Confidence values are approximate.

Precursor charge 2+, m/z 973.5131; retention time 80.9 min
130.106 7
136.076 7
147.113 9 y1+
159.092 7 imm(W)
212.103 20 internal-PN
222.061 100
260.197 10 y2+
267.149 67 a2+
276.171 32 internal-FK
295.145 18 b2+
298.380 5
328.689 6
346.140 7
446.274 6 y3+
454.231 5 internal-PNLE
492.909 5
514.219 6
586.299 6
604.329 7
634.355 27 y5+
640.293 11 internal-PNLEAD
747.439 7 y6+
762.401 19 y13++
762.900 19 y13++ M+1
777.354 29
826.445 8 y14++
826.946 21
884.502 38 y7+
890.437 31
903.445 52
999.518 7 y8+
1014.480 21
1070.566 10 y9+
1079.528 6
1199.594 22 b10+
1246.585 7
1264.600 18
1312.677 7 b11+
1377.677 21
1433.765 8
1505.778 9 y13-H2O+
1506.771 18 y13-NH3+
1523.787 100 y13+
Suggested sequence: FFKPNLEADHISTWLK (0.99)
Monoisotopic mass: 1945.0098 Da | Intensity explained: 56% | Backbone bonds with an ion: 10 of 15 | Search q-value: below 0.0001 | Protein: Protein disulfide-isomerase (KK1_003181, A0A151SQ13) | Position in protein: 353-368 | Residues whose order the peaks leave open: P4-E7, S12-T13

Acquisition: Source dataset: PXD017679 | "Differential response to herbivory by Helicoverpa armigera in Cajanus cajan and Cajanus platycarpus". Sample source (organism): Cajanus cajan. Digest: trypsin. MS used: Q Exactive HF.